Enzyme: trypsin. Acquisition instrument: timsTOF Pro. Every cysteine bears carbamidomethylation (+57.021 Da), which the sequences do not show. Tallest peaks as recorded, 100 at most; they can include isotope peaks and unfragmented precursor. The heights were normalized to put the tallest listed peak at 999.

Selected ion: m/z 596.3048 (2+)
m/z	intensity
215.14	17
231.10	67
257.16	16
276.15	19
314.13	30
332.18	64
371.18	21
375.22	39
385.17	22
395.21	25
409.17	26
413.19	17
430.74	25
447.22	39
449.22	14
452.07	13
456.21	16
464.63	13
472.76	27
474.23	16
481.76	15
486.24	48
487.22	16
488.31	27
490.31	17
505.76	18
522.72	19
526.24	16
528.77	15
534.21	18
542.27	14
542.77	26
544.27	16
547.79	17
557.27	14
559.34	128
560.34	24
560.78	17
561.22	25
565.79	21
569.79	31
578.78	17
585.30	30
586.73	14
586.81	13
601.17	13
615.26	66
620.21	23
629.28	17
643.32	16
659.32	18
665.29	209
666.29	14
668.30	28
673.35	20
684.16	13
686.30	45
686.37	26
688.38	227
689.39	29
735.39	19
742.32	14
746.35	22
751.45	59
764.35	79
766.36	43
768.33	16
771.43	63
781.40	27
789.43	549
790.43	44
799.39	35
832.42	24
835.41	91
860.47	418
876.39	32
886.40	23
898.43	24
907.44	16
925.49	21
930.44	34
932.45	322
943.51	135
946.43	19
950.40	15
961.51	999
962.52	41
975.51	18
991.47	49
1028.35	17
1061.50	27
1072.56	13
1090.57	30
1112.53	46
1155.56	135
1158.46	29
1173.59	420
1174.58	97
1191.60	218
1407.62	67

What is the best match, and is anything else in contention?
* TETATEAIVEK | 99%

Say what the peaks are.
ion	m/z
y9+	961.51
y7+	789.43
y8+	860.47
y6+	688.38
p+	1191.60
y9-H2O+	943.51
y5+	559.34
b2+	231.10
b6-H2O+	615.26
y7-H2O+	771.43
b7-H2O+	686.30
y7+ isotope	790.43
y9+ isotope	962.52
y3+	375.22
b8-H2O+	799.39
y10+	1090.57
b3-H2O+	314.13
y6+ isotope	689.39
y9-NH3++	472.76
y4+	488.31
y8++	430.74
y7++	395.21
b9-H2O+	898.43
y5+ isotope	560.34
b4-H2O+	385.17
y2+	276.15
y10-H2O+	1072.56
Probably mixed in: EEPAVSMDAGGK (2+, m/z 595.77): y5+ 447.22, y7+ 665.29, y8+ 764.35, y10+ 932.45